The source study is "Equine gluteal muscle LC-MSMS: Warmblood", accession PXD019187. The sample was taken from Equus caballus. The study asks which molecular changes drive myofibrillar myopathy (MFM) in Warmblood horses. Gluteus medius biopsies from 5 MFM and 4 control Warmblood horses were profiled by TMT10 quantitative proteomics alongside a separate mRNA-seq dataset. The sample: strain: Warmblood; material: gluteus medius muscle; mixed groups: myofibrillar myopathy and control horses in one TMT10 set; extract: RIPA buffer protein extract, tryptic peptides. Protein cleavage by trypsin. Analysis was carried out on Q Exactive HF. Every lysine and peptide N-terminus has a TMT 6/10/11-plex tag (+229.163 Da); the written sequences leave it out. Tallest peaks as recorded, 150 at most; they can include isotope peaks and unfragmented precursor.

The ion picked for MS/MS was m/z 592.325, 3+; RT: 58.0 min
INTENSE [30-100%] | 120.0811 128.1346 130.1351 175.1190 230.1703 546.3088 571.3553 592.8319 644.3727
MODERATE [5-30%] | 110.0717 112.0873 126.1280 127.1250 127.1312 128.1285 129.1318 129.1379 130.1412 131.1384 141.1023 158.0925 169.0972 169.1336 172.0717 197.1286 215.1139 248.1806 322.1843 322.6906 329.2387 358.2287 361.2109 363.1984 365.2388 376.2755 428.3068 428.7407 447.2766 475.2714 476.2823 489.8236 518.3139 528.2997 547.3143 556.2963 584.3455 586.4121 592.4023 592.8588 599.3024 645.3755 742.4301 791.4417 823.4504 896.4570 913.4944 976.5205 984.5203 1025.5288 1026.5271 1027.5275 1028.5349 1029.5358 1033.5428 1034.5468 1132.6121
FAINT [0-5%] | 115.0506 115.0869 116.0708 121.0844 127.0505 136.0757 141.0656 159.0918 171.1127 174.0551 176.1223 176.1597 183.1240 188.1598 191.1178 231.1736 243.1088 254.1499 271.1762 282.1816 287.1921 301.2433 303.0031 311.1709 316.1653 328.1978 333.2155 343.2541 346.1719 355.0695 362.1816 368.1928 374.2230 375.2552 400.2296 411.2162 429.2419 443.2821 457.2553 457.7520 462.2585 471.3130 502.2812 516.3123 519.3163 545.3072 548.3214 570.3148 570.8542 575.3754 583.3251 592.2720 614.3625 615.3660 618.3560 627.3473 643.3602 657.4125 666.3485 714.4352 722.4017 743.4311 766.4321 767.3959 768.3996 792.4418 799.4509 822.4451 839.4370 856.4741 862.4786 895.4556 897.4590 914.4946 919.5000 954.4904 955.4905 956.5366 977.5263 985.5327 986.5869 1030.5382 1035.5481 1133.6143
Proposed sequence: GSTAPVGGGAFPAISTR
Estimated probability: 0.99
Modifications: only the fixed ones
Molecular formula: C75[13C]4H128N21[15N]O24
Calculated mass: 1773.9576 Da
Source protein: Protein disulfide-isomerase A6 (PDIA6, A0A9L0RAL3)
Species: Equus caballus
Observed mass: 1773.953 Da
What each peak is: immonium R-NH3 112.09, internal GG 115.05, immonium F 120.08, immonium F iso1 121.08, reporter ion 126.13, reporter ion 127.13, reporter ion 127.13, reporter ion 128.13, reporter ion 128.13, reporter ion 129.13, reporter ion 129.14, reporter ion 130.14, reporter ion 130.14, reporter ion 131.14, internal AP-CO 141.10, y1-NH3 158.09, internal AP 169.10, internal PV-CO 169.13, internal GGG 172.07, y1 175.12, y1 iso1 176.12, internal PV 197.13, whole tag 230.17, whole tag iso1 231.17, internal GGGA 243.11, internal PVG 254.15, internal PAI 282.18, b1 287.19, internal PVGG 311.17, internal AFP 316.17, y6^2 322.69, y3-NH3 346.17, y3 363.20, internal PVGGG 368.19, b2 374.22, a3 447.28, b3 475.27, y4 476.28, a4 518.31, a4 iso1 519.32, b4-H2O 528.30, b4 546.31, b4 iso1 547.31, b4 iso2 548.32, a5 615.37, y6-NH3 627.35, b5 643.36, y6 644.37, y6 iso1 645.38, a6 714.44, b6 742.43, b6 iso1 743.43, y7 791.44, y7 iso1 792.44, b7 799.45, b8 856.47, y8 862.48, b9 913.49, b9 iso1 914.49, y9 919.50, y10 976.52, y10 iso1 977.53, y11 1033.54, y11 iso1 1034.55, y11 iso2 1035.55, y12 1132.61, y12 iso1 1133.61